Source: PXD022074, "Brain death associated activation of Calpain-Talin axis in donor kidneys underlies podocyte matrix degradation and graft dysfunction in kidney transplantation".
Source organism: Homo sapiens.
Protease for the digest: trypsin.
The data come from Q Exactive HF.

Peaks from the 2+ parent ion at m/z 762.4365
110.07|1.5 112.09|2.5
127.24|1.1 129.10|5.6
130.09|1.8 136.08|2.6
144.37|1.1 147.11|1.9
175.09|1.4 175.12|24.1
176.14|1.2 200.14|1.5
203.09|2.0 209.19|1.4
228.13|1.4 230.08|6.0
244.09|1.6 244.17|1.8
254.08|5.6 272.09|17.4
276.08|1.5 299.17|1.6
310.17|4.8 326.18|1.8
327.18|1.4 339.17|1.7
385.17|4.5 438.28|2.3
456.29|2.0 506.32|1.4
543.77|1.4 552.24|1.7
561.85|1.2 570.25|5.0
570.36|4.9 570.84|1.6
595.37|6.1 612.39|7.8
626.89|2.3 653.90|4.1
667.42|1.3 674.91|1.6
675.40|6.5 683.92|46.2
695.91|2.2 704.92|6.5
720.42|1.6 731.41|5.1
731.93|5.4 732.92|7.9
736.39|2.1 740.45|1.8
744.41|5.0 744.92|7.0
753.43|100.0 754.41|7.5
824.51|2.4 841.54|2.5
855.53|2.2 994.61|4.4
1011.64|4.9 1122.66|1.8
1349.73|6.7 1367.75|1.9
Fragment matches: 175.12 y(1), 612.39 y(5), 841.54 y(7), 1011.64 y(9), 506.32 y(9)^2, 570.36 y(10)^2, 626.89 y(11)^2, 683.92 y(12)^2, 272.09 b(2), 385.17 b(3), 570.25 b(5), 1349.73 b(12), 595.37 y(5)-17, 824.51 y(7)-17, 994.61 y(9)-17, 1122.66 y(10)-17, 561.85 y(10)-17^2, 674.91 y(12)-18^2, 675.40 y(12)-17^2, 254.08 b(2)-18, 552.24 b(5)-18, 244.09 a(2), 753.43 parent-18^2, 200.14 internal NI-28, 228.13 internal NI, 299.17 internal IQG, 438.28 internal PAIR, 112.09 immonium R-17
Possible identities:
1. (ac)-DNIQGITKPAIRR - strong, 85%
2. other - very weak, 15%
Precursor error: +0.3 ppm | Share of listed intensity explained: 72% | Bonds covered: 8 of 12 | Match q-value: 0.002 | Protein: Histone H4 (H4C1, P62805) | Position in protein: 25-37 | Taxon: Homo sapiens | Precursor neutral mass: 1522.858 Da | Residues whose order the peaks leave open: T7-K8, P9-R12